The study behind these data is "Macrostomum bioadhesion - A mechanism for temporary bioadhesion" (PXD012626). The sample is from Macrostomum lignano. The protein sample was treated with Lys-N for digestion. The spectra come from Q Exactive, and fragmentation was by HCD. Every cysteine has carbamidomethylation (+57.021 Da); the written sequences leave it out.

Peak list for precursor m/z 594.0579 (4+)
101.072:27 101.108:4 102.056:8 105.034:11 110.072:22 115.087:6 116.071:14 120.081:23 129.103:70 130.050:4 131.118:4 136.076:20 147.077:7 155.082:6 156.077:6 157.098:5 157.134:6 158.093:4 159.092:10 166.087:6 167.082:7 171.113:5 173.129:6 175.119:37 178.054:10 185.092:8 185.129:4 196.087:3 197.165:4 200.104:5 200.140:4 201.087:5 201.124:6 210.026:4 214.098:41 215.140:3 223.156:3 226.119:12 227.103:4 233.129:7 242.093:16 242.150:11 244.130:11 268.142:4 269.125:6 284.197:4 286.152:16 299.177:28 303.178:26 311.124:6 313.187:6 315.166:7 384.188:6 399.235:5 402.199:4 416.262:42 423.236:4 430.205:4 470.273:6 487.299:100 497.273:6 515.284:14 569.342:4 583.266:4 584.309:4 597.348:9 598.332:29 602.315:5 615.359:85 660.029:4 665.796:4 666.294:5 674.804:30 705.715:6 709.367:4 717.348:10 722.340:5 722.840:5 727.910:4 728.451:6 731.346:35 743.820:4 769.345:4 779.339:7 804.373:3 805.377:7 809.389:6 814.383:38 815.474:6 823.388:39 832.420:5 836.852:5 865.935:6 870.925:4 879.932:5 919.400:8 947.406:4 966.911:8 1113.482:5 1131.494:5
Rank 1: KDASLSSDDTGRDLPSIQALQR
Match probability: 99%
Also possible: none
Calculated mass: 2372.1932 Da; Precursor error: +3.9 ppm; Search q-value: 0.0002; Measured neutral mass: 2372.202 Da
Assignments:
y4+	487.299
y5+	615.359
y3+	416.262
b16++	823.388
b16-H2O++	814.383
y1+	175.119
b14++	731.346
b13++	674.804
y5-NH3+	598.332
Q immonium	101.072
y2+	303.178
y2-NH3+	286.152
b5+	515.284
b2-H2O+	226.119
b2+	244.130
int IQ	242.150
b9+	919.400
int PS	185.092
int PS-H2O	167.082
b3+	315.166
y7+	815.474
int SL-CO	173.129
b5-H2O+	497.273
int AL-CO	157.134
int SL	201.124
int IQA	313.187
y4-NH3+	470.273
b4-H2O+	384.188
int PS-CO	157.098
b14-H2O++ iso1	722.840
b13-NH3++	666.294
b6+	602.315
y3-NH3+	399.235
b14-H2O++	722.340
int QA	200.104
b17++	879.932
b4+	402.199
y1-NH3+	158.093
b6-H2O+	584.309
b2-NH3+	227.103
y13++	727.910
int AL	185.129
int DTGR	430.205
a1+	101.108
b17-H2O++	870.925
b13-H2O++	665.796
b8+	804.373